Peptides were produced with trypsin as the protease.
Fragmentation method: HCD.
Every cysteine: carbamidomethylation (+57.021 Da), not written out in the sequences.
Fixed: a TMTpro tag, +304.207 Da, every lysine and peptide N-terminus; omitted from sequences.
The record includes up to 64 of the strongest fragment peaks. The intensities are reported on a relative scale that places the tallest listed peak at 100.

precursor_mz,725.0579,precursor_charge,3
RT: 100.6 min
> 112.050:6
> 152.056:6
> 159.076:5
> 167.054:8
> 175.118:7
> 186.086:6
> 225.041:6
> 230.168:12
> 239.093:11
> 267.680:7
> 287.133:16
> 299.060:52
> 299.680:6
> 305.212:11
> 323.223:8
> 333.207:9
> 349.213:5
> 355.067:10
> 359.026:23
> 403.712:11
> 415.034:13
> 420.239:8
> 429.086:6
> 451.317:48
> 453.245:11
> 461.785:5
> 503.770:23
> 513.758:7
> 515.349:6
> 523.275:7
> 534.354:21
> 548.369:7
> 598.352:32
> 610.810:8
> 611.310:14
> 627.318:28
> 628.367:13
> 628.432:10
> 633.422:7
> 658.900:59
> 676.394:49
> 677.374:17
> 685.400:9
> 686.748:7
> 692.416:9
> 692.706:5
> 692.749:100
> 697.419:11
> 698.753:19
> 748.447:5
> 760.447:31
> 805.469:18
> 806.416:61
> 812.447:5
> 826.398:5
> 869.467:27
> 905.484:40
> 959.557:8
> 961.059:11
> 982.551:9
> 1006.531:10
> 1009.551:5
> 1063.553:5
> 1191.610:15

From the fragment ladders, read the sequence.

Precursor at m/z 725.0579 and 3+, hence neutral mass 2172.152 Da.

y ions in order from the C-terminus, measured from water plus a proton (19.018):
y1 451.317: +432.299 = K(+304.21)
y2 598.352: +147.035 = M(+15.99)
y3 697.419: +99.067 = V
y4 812.447: +115.028 = D
y5 869.467: +57.020 = G
y6 982.551: +113.084 = L/I
Final y -> MH+: 1190.61 = an unassigned stretch

We read the b series from the N-terminus, starting from a proton (1.007):
b1 420.239: +419.232 = D with the terminal +304.21
b(n) 677.374: +257.135 = perhaps A + W, or R + T (order unknown)
b(n) 806.416: +129.042 = E
b(n) 905.484: +99.068 = V
b(n) 1006.531: +101.047 = T
b(n) 1063.553: +57.022 = G
b(n) 1191.610: +128.057 = Q

Sequence with mass gaps: D[257.135 Da]EVTGQLGDVM[Oxidation]K. L is written for L/I.

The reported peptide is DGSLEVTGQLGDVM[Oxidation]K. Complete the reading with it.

257.135: GSL, 257.138 by calculation
Its calculated mass is 2172.159 Da, and the precursor gives 2172.152.

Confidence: 0.99
Peak identities: 806.416 is b5+, 451.317 is y1+, 905.484 is b6+, 598.352 is y2+, 869.467 is y5+, 534.354 is y2-CH4SO+, 805.469 is y5-CH4SO+, 677.374 is b4+, 287.133 is TGQ internal, 1191.610 is b9+, 697.419 is y3+, 305.212 is whole tag, 1006.531 is b7+, 982.551 is y6+, 420.239 is b1+, 267.680 is y2-CH4SO++, 633.422 is y3-CH4SO+, 299.680 is y2++, 349.213 is y3++, 812.447 is y4+, 1063.553 is b8+, 748.447 is y4-CH4SO+